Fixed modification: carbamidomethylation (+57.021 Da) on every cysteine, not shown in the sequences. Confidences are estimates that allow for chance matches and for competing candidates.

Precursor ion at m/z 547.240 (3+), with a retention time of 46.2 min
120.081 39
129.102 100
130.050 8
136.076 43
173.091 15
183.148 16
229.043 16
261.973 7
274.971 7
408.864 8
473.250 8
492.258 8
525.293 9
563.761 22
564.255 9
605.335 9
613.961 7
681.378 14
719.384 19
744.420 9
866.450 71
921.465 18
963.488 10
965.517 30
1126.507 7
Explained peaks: b5 605.335, b10 1126.507, b10^2 563.761, y2-CH4SO 173.091, Imm-F 120.081, Imm-Y 136.076
Top candidate: KGQKYFDSGDYNM(ox)A, 60%

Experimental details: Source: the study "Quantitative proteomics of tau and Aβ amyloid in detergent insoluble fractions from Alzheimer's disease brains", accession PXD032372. Sample species: Homo sapiens. Experimental condition: material: frontal cortex; clinical group: Alzheimer's disease. The digestion used Lys-N. Acquisition: HCD on Orbitrap Eclipse.